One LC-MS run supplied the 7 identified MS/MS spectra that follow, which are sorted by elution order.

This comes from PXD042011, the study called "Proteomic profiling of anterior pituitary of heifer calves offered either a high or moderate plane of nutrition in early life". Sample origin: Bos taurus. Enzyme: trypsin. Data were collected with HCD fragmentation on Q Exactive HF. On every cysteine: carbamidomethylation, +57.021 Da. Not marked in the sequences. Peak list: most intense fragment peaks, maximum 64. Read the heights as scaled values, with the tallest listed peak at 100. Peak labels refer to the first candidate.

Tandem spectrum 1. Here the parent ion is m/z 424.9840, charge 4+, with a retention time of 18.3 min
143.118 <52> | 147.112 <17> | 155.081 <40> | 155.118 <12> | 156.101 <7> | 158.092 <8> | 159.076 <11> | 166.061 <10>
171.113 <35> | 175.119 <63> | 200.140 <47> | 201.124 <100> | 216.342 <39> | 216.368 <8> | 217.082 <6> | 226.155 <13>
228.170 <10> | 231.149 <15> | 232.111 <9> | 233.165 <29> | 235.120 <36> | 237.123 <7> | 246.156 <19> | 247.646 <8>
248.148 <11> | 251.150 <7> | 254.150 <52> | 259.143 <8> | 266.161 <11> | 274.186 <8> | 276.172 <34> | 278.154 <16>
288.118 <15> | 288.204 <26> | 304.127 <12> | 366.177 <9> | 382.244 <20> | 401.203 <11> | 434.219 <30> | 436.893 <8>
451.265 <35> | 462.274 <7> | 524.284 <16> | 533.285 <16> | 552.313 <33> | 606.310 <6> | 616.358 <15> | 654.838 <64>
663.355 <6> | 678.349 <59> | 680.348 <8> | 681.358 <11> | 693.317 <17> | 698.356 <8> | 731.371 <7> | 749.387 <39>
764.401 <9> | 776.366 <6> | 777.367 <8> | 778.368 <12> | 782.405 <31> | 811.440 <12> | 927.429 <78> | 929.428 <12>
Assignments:
175.119: y1
274.186: y2
434.219: y3
533.285: y4
693.317: y5
927.429: y7
606.310: y10²⁺
654.838: y11²⁺
436.893: y11³⁺
158.092: y1-NH3
233.165: a2
254.150: int. PGV
382.244: int. KPGV
616.358: int. PGVKPH
Potential peptides:
1) LFKPGVKPHCVCVR	99%
Protein: Membrane-associated progesterone receptor component 1 (CYB5D2, E1BLU0)
Location: 207-220
Residues the ladder does not order: L1-K3, G5-K7, P8-H9
Likely interfering peptide: DLHKTETYLR, 3+, precursor 425.89. Ions: y2 288.204, b3 366.177, y3 451.265, y4 552.313, y5 681.358, y6 782.405

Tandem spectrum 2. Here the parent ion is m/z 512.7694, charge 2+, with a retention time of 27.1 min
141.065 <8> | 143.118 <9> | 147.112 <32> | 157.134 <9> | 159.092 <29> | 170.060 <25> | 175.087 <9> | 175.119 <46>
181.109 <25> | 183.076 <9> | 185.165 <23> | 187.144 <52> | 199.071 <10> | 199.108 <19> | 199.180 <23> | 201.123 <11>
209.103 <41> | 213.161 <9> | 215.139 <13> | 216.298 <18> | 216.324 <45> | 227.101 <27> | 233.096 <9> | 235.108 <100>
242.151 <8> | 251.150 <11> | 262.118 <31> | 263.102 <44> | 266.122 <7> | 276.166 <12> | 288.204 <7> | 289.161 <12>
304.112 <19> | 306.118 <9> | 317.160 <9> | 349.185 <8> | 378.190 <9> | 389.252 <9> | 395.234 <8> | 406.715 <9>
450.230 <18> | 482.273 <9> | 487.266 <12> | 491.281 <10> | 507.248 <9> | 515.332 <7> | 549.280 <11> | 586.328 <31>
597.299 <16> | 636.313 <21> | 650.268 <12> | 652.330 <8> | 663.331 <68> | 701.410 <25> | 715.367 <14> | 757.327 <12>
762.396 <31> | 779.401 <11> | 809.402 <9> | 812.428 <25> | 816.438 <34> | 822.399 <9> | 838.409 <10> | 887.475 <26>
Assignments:
175.119: y1
515.332: y4
701.410: y5
816.438: y6
887.475: y7
209.103: b2
306.118: b3-H2O
181.109: a2
159.092: Imm-W
Potential peptides:
1) HADWVLQR	99%
Protein: Transforming growth factor-beta receptor-associated protein 1 (TGFBRAP1, A7MB11)
Location: 545-552
Residues the ladder does not order: V5-Q7
Likely interfering peptide: QCLHQICFTSSR, 3+, precursor 512.91. Ions: y3 349.185, y4 450.230, y5 597.299, y6 757.327

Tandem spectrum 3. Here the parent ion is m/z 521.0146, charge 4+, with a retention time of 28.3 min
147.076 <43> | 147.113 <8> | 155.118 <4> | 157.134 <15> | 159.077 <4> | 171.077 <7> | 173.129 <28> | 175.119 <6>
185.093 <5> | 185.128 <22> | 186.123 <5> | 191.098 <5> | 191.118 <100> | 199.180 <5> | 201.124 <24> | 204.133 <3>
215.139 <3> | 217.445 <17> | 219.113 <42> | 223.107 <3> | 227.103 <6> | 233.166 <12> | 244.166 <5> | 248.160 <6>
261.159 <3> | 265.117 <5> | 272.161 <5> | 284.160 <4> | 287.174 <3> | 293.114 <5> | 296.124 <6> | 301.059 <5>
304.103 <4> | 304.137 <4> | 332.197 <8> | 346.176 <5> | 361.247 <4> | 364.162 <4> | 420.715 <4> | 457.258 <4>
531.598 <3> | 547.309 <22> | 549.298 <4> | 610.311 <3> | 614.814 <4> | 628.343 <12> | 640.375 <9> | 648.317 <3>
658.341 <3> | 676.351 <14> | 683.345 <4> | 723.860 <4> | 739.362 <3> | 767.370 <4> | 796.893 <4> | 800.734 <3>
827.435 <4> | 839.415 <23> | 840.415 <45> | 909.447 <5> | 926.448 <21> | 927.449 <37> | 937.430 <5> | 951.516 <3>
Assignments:
147.076: y1
827.435: y8
549.298: y10²⁺
614.814: y11²⁺
683.345: y12²⁺
219.113: b2
332.197: b3
191.118: a2
272.161: int. LAS
364.162: int. PEH
Potential peptides:
1) AFLASPEHMNRPINGNGKQ	90%
Protein: Glutathione S-transferase P (GSTP1, P28801)
Location: 192-210
Residues the ladder does not order: A1-F2, A4-E7, N10-R11, P12-K18

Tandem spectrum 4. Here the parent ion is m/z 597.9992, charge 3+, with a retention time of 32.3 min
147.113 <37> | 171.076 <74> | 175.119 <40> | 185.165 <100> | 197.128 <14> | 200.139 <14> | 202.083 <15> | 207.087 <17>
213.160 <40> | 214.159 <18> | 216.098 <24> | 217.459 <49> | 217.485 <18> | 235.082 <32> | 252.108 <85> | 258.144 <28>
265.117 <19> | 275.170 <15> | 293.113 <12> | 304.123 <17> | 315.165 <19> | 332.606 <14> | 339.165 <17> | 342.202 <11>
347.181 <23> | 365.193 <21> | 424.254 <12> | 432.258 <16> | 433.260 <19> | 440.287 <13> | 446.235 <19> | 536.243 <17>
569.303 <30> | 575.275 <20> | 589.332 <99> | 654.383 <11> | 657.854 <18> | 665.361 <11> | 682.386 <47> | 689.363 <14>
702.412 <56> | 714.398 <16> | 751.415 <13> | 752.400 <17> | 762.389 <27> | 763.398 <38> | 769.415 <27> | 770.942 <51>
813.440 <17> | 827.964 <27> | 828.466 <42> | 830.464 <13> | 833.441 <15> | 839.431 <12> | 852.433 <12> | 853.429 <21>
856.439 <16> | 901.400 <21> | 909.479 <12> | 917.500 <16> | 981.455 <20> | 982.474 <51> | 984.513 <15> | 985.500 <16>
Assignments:
175.119: y1
446.235: y4
657.854: y12²⁺
714.398: y13²⁺
770.942: y14²⁺
827.964: y15²⁺
252.108: b2
365.193: b3
235.082: b2-NH3
347.181: b3-H2O
665.361: b12-NH3²⁺
828.466: y15²⁺ 13C
Potential peptides:
1) HNLLLSTSPNRIPSSR	90%
Residues the ladder does not order: L5-I12, P13-S15

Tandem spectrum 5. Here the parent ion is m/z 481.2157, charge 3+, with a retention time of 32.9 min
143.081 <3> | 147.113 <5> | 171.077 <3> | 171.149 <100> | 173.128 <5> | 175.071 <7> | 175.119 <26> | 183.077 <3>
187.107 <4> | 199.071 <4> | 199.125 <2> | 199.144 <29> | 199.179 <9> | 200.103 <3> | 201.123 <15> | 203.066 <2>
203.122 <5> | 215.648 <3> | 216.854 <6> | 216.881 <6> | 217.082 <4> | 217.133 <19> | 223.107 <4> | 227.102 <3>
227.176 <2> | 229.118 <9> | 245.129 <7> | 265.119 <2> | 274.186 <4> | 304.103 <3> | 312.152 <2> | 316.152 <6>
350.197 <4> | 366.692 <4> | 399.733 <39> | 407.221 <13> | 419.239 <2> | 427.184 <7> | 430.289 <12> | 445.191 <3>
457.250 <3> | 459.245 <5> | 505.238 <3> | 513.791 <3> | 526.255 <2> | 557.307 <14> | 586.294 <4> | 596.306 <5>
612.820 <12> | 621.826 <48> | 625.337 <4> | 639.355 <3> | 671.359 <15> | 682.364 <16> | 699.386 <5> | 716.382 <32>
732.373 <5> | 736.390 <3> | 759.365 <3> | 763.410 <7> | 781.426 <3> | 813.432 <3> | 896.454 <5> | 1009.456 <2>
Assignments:
175.119: y1
459.245: y3
596.306: y4
759.365: y5
1009.456: y7
505.238: y7²⁺
203.066: b2
175.071: a2
Potential peptides:
1) DSMVSYYHFHR	90%
Protein: Sulfotransferase (LOC100300896, A0AAA9RW31)
Location: 137-147
Residues the ladder does not order: D1-S2, M3-V4, S5-Y6, F9-H10

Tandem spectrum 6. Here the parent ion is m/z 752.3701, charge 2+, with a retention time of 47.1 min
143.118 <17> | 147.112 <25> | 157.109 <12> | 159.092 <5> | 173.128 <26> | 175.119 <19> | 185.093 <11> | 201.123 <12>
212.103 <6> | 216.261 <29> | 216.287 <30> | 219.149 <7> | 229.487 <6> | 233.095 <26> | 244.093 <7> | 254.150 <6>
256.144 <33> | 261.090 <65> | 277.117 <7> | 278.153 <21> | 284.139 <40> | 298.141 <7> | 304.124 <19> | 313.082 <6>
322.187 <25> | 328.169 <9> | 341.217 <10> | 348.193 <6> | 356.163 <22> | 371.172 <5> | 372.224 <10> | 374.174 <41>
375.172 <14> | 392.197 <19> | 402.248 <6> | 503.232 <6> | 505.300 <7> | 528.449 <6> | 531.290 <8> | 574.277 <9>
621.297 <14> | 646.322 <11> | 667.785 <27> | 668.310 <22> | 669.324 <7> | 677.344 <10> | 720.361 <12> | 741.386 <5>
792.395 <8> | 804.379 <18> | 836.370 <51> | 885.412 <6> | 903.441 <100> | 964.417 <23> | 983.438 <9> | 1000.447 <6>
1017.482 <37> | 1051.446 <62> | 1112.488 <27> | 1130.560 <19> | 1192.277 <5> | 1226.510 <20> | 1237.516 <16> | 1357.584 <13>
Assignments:
147.112: y1
505.300: y5
677.344: y7
903.441: y9
1017.482: y10
1130.560: y11
261.090: b2
374.174: b3
201.123: y2-NH3
1000.447: y10-NH3
356.163: b3-H2O
233.095: a2
341.217: int. ILN
Potential peptides:
1) EMILNPEGDVTSAK	99%
Protein: RNA-binding protein 12 (RBM12, F1MND5)
Location: 530-543
Residues the ladder does not order: E1-M2, P6-E7, G8-D9, V10-A13
Likely interfering peptide: GLPWSCSADEVQR, 2+, precursor 752.85. Ions: y1 175.119, y3 402.248, y4 531.290, y7 804.379, y8 964.417, y9 1051.446, y10 1237.516

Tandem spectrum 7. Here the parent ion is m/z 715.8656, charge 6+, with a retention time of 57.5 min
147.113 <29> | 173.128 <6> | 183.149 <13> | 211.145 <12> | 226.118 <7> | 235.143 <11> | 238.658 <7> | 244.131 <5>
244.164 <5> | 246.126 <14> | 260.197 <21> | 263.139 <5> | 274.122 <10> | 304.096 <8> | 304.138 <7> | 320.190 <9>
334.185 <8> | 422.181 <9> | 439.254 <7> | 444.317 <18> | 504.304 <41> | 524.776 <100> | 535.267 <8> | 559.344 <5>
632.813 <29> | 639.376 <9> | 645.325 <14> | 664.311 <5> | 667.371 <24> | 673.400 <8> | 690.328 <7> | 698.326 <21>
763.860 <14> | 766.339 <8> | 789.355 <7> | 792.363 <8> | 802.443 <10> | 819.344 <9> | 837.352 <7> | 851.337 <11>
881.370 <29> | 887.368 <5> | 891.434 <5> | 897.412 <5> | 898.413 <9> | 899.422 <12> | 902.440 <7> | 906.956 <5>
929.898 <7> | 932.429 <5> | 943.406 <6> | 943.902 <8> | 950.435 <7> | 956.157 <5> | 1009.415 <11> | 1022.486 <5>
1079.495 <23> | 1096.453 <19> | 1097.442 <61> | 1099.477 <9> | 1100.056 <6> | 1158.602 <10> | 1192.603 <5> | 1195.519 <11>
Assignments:
147.113: y1
260.197: y2
891.434: y8
1022.486: y9
1079.495: y10
1192.603: y11
645.325: y12²⁺
504.304: b4
667.371: b5
334.185: b5²⁺
439.254: b7²⁺
639.376: a5
Potential peptides:
1) LRPHYPLMPTRPVPSYIQRPDYADHPLGMSESEQALK	90%
Protein: Methionine aminopeptidase 1 (METAP1, A6QLA4)
Location: 87-123
Residues the ladder does not order: L1-H4, P6-L7, M8-H25, S30-A35